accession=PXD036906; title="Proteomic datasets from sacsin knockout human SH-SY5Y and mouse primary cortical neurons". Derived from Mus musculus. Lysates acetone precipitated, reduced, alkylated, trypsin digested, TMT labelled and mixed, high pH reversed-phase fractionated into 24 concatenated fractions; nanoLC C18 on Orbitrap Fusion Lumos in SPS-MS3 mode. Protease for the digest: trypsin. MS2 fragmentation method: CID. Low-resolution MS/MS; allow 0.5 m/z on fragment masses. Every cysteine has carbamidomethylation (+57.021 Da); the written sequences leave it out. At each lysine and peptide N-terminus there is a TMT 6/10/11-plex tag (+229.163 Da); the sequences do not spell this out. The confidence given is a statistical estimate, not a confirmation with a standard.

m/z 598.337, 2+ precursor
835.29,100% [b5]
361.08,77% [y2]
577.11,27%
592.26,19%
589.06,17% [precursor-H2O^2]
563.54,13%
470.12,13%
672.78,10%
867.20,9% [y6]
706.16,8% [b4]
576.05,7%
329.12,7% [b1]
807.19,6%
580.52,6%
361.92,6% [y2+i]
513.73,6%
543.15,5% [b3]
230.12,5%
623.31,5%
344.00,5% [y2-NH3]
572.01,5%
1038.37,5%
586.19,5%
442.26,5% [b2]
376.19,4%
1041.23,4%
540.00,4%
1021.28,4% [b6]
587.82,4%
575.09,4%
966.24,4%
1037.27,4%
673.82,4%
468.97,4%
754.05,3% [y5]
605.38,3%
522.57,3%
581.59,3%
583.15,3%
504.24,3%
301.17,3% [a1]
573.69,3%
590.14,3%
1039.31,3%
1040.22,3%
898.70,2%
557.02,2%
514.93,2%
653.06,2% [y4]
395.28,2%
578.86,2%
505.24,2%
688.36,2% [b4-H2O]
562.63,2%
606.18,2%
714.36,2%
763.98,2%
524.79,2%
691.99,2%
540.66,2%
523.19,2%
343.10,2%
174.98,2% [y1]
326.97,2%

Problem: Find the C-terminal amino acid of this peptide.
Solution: That is arginine (R).

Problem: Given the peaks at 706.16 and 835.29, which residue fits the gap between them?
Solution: Gap of 129.13 observed, consistent with residue mass 129.04 for glutamate (E).

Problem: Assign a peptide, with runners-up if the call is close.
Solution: VLTYEWR [almost certain, 99%]

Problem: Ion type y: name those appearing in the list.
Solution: y1, y2, y4, y5 and y6.

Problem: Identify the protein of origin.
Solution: MAM domain-containing glycosylphosphatidylinositol anchor protein 2 (Mdga2, P60755), residues 571 to 577.